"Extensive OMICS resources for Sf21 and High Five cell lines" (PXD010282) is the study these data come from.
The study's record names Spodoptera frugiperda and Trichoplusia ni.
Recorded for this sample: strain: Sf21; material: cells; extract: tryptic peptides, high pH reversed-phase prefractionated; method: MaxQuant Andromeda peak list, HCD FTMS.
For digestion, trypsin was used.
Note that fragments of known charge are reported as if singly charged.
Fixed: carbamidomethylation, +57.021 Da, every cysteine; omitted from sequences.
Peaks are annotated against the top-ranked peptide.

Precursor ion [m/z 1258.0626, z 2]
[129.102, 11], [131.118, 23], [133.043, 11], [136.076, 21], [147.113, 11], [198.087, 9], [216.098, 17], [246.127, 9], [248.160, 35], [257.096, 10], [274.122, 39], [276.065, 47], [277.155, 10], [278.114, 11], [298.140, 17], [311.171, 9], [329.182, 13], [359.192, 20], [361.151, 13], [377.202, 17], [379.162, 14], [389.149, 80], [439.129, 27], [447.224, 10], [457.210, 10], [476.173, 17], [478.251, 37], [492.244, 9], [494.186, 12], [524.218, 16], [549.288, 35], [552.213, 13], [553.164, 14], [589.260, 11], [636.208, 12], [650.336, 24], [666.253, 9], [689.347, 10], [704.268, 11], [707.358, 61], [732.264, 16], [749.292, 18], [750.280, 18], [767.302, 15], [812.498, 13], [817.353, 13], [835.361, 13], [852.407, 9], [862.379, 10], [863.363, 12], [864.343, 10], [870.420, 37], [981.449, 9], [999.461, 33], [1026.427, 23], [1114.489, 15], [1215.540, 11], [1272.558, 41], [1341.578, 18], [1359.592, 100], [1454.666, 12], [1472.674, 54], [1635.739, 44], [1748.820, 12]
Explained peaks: 147.113 y1+ +K | 248.160 y2+ +T | 377.202 y3+ +E | 478.251 y4+ +T | 549.288 y5+ +A | 650.336 y6+ +T | 707.358 y7+ +G | 870.420 y8+ +Y | 999.461 y9+ +E | 1114.489 y10+ +D | 1215.540 y11+ +T | 1272.558 y12+ +G | 1359.592 y13+ +S | 1472.674 y14+ +I | 1635.739 y15+ +Y | 1748.820 y16+ +L | 274.122 b2+ +LC | 389.149 b3+ +D | 552.213 b4+ +Y | 666.253 b5+ +N | 767.302 b6+ +T | 129.102 y1-H2O+ | 359.192 y3-H2O+ | 689.347 y7-H2O+ | 852.407 y8-H2O+ | 981.449 y9-H2O+ | 1341.578 y13-H2O+ | 1454.666 y14-H2O+ | 749.292 b6-H2O+ | 750.280 b6-NH3+ | 862.379 b7-H2O+ | 863.363 b7-NH3+ | 1026.427 b8-NH3+ | 246.127 a2+ | 361.151 a3+ | 524.218 a4+ | 198.087 int. NT-H2O | 216.098 int. NT | 276.065 int. CD | 277.155 int. LY | 278.114 int. YN | 311.171 int. NTL-H2O | 329.182 int. NTL | 379.162 int. YNT | 439.129 int. CDY | 492.244 int. YNTL | 494.186 int. DYNT | 133.043 Imm-C(cam) | 136.076 Imm-Y
Sequence: LCDYNTLYISGTDEYGTATETK
Probability correct: 0.99
Also possible: none found
Modified residues: only the fixed ones | Molecular formula: C108H163N25O42S | Calculated mass: 2514.1108 Da | Precursor mass error: -0.1 ppm | Explained intensity: 85% | Bonds covered: 20 of 21 | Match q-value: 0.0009